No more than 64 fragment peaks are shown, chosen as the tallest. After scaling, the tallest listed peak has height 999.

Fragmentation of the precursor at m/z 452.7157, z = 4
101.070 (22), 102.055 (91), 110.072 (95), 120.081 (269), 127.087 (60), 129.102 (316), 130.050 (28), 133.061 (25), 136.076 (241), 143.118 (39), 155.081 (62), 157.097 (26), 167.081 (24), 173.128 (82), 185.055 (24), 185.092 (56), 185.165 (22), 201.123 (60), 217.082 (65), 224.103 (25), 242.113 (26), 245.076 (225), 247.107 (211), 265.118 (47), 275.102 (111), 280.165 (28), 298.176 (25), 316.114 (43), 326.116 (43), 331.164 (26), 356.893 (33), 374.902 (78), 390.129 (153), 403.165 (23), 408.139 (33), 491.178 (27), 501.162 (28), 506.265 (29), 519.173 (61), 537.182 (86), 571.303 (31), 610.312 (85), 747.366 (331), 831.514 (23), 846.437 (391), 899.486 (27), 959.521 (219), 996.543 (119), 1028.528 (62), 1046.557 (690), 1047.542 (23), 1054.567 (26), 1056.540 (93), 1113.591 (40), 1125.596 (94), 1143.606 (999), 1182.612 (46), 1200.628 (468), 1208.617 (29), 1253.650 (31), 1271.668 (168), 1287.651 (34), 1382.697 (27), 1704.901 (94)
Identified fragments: 326.116 [y2] | 610.312 [y4] | 747.366 [y5] | 846.437 [y6] | 959.521 [y7] | 1046.557 [y8] | 1143.606 [y9] | 1200.628 [y10] | 1271.668 [y11] | 408.139 [b3] | 537.182 [b4] | 1125.596 [y9-H2O] | 1182.612 [y10-H2O] | 1253.650 [y11-H2O] | 1382.697 [y12-H2O] | 275.102 [b2-H2O] | 390.129 [b3-H2O] | 519.173 [b4-H2O] | 102.055 [a1] | 265.118 [a2] | 127.087 [int. GP-CO] | 155.081 [int. GP] | 157.097 [int. PS-CO] | 167.081 [int. PS-H2O] | 173.128 [int. SI-CO] | 185.092 [int. PS] | 201.123 [int. SI] | 217.082 [int. DE-CO] | 224.103 [int. GPS-H2O] | 242.113 [int. GPS] | 245.076 [int. DE] | 280.165 [int. PSI-H2O] | 298.176 [int. PSI] | 316.114 [int. DEA] | 110.072 [H immonium] | 120.081 [F immonium] | 136.076 [Y immonium]
What it could be:
  EYDEAGPSIVHRKC(cam)F (0.99)
Modified residues: carbamidomethylation on C14
Elemental formula: C79H118N22O25S
Precursor error: -1.2 ppm
Matched intensity: 78%
Bonds covered: 10 of 14
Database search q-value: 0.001
Neutral mass: 1806.834 Da

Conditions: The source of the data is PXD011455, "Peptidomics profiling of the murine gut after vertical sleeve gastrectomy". Biological source: Mus musculus. Recorded for this sample: extract: 80% acetonitrile supernatant, HLB solid phase extraction, reduced and alkylated peptides. Was there a digestion step? No, the peptides were measured without protease treatment. Instrument used: Q Exactive.